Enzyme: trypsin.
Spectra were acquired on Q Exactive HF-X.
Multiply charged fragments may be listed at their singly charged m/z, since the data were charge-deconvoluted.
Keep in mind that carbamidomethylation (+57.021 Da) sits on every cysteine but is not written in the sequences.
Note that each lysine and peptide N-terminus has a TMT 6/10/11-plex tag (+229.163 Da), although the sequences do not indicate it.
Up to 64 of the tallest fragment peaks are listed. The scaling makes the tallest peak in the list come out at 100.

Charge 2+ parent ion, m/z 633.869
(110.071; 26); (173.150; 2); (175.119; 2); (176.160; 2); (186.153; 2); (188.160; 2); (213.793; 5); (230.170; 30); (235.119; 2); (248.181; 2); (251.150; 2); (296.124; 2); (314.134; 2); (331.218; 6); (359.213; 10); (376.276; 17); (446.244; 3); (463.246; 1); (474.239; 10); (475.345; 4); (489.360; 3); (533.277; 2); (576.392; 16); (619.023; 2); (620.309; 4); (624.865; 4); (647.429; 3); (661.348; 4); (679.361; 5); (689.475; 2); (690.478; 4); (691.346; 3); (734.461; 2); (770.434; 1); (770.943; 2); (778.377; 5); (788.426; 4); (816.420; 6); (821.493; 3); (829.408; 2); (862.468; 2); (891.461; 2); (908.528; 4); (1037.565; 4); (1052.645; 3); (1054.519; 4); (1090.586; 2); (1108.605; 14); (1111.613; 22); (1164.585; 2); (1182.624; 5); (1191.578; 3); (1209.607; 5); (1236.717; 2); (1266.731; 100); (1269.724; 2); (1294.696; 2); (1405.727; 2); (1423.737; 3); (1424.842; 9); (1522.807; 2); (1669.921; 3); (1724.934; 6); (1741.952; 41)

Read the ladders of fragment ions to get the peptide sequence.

With m/z 633.869 and charge 2+, the precursor has a neutral mass of 1265.723 Da.

From a start of water plus a proton (19.018), the y ions read from the C-terminal end:
y1 376.276: +357.258 = K(+229.16)
y2 489.360: +113.084 = L/I
y3 576.392: +87.032 = S
y4 647.429: +71.037 = A
y5 734.461: +87.032 = S
y6 821.493: +87.032 = S
y7 908.528: +87.035 = S
Subtracting the last y ion from MH+: 358.20 = E with the terminal +229.16

b ladder, read from the N-terminal end, beginning with a proton (1.007):
b1 359.213: +358.206 = E with the terminal +229.16
b2 446.244: +87.031 = S
b3 533.277: +87.033 = S
b4 620.309: +87.032 = S
b5 691.346: +71.037 = A
b6 778.377: +87.031 = S
b7 891.461: +113.084 = L/I
From the last b ion up to MH+ less water: 357.26 = K(+229.16)

It matches ESSSASLK, which is 1265.723 Da by calculation. Note that the steps do not separate L from I.

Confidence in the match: 99%
Identified fragments: 376.276 y1 | 489.360 y2 | 576.392 y3 | 647.429 y4 | 734.461 y5 | 821.493 y6 | 908.528 y7 | 359.213 b1 | 446.244 b2 | 533.277 b3 | 620.309 b4 | 691.346 b5 | 778.377 b6 | 891.461 b7 | 331.218 a1 | 624.865 precursor-18^2+ | 1266.731 precursor | 230.170 whole tag